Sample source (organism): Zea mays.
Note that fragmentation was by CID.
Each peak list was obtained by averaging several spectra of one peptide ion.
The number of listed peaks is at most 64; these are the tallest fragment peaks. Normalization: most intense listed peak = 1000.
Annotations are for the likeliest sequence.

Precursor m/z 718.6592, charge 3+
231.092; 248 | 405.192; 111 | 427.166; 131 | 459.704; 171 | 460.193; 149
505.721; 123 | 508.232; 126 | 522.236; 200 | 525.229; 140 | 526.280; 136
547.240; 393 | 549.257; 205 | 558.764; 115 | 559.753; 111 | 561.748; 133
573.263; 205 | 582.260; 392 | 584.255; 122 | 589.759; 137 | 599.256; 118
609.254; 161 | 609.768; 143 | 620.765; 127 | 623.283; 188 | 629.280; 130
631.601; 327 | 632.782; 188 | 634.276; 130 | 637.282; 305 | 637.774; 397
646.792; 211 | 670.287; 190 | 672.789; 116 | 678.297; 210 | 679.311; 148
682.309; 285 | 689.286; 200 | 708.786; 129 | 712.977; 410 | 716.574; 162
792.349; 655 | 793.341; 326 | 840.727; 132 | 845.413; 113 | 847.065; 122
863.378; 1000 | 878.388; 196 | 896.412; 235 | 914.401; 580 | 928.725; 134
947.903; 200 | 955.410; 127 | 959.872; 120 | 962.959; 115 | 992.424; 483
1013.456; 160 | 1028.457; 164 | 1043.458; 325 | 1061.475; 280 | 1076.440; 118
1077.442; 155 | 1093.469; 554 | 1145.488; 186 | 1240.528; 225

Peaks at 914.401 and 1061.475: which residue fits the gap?
Measured gap 147.074 versus residue mass 147.068: a match to phenylalanine (F).

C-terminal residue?
Lysine, symbol K.

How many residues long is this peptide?
The peptide is 18 residues long.

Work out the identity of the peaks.
y4 = 549.257; y5 +E = 678.297; y6 +N = 792.349; y7 +A = 863.378; y8 +E = 992.424; y9 +T = 1093.469; y9 2+ = 547.240; y10 +F = 1240.528; y10 2+ = 620.765; y16 2+ = 955.410; b8 = 914.401; b9 +F = 1061.475; b16 2+ = 947.903; y9-NH3 = 1076.440; b7-H2O 2+ = 405.192; b8-H2O = 896.412; b9-H2O = 1043.458; b9-H2O 2+ = 522.236; b10-NH3 = 1145.488; b10-NH3 2+ = 573.263; b11-H2O 2+ = 637.282; b11-NH3 2+ = 637.774; b12-H2O 2+ = 672.789; p-NH3 3+ = 712.977; int TE = 231.092; int PHFNSS = 670.287; y5 13C = 679.311; y6 13C = 793.341; y9-NH3 13C = 1077.442

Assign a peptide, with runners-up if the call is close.
- MLPHFNSSFTEANEC[Carbamidomethyl]ELK (99%)